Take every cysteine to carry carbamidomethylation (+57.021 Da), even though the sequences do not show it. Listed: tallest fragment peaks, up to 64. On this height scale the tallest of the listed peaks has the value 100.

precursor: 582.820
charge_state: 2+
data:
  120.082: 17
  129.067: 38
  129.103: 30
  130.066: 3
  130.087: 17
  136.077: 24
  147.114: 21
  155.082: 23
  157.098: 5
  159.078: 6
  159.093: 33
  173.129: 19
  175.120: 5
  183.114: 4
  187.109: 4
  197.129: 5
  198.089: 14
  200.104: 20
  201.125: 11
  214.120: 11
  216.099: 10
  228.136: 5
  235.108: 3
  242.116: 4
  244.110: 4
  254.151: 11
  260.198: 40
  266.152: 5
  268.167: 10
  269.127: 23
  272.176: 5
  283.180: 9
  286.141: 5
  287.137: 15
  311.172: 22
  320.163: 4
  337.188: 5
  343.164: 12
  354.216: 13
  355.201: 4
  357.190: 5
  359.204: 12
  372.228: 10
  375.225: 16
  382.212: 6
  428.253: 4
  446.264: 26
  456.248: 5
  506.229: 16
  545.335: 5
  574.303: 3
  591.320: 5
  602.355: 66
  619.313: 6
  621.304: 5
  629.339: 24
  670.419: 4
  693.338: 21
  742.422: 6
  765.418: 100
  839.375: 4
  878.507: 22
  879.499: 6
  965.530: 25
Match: AGASLYGVADLK (very strong)
Mods: none; Theoretical neutral mass: 1163.6186 Da; Share of listed intensity explained: 65%; Bonds covered: 10 of 11; Residues the ladder does not order: A1-G2
Ion assignments:
y1: 147.114
y2: 260.198
y3: 375.225
y4: 446.264
y5: 545.335
y6: 602.355
y7: 765.418
y8: 878.507
y9: 965.530
b2: 129.067
b3: 200.104
b4: 287.137
y1-H2O: 129.103
y1-NH3: 130.087
y4-H2O: 428.253
b4-H2O: 269.127
b5-H2O: 382.212
prec-NH3²⁺: 574.303
int(GV): 157.098
int(AS): 159.078
int(SL-CO): 173.129
int(SL-H2O): 183.114
int(GAS-H2O): 198.089
int(SL): 201.125
int(GAS): 216.099
int(GVA): 228.136
int(VAD): 286.141
int(YGV): 320.163
int(GVAD): 343.164
imm(Y): 136.077

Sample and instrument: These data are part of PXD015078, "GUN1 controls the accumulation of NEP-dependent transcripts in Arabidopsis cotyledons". The sample comes from Arabidopsis thaliana. Sample details: strain: Col-0; genotype: wild type; material: seedlings (cotyledons); treatment: lincomycin; time: 6 days after sowing; extract: soluble protein fraction. Peptides were produced with trypsin as the protease. Which instrument? Q Exactive.